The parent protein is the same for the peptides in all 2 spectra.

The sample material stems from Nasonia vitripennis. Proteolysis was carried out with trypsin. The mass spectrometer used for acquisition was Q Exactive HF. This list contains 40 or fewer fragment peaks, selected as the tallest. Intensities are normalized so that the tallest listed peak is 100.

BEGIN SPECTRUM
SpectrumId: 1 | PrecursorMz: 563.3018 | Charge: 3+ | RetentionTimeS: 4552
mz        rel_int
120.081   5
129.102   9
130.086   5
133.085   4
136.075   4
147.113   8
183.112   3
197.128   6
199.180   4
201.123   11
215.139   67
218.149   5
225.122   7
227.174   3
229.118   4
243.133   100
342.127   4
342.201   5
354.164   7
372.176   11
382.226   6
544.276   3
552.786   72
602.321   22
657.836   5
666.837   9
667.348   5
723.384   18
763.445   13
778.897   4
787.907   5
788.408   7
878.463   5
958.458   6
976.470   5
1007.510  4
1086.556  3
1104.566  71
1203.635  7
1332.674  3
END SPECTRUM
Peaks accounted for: 147.11 y1 | 218.15 y2 | 183.11 y3^2 | 763.45 y6 | 382.23 y6^2 | 878.46 y7 | 1007.51 y8 | 1104.57 y9 | 552.79 y9^2 | 1203.64 y10 | 602.32 y10^2 | 1332.67 y11 | 666.84 y11^2 | 723.38 y12^2 | 787.91 y13^2 | 243.13 b2 | 129.10 y1-18 | 130.09 y1-17 | 201.12 y2-17 | 1086.56 y9-18 | 544.28 y9-17^2 | 657.84 y11-18^2 | 778.90 y13-18^2 | 225.12 b2-18 | 215.14 a2 | 197.13 int. VP | 229.12 int. EV | 342.13 int. PED | 342.20 int. IEV | 354.16 int. EIE-18 | 372.18 int. EIE | 120.08 immonium F | 788.41 y13^2 M+1
Rank 1: IEIEVPEDLREFAK
Estimated confidence: 0.99

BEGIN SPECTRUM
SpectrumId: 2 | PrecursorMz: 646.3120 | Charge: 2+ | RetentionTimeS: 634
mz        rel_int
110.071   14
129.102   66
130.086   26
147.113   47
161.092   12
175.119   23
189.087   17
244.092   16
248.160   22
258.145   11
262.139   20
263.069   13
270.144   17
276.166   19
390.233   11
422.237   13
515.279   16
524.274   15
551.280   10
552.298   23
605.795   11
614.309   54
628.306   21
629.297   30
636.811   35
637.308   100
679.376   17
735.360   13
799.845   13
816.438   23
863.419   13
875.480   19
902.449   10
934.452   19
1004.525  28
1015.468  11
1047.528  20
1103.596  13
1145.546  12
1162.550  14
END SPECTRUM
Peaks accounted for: 147.11 y1 | 422.24 y3 | 551.28 y4 | 679.38 y5 | 816.44 y6 | 515.28 y8^2 | 263.07 b2 | 129.10 y1-18 | 130.09 y1-17 | 258.15 y2-17 | 614.31 p-64^2 | 637.31 p-18^2 | 110.07 immonium H
Rank 1: M(+15.99)DNVHKEFQK
Estimated confidence: 0.90
Looks chimeric with: STVEDEKIKDK (2+, m/z 646.34): 189.09 b2 | 262.14 y2 | 390.23 y3 | 875.48 y7 | 902.45 b8 | 1004.53 y8 | 1103.60 y9

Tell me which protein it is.
Agenet-like domain-containing protein (100121281, A0A7M7HC41).

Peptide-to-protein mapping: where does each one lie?
IEIEVPEDLREFAK (129-142), MDNVHKEFQK (143-152).

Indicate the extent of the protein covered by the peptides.
They cover 24 of 642 residues (4%).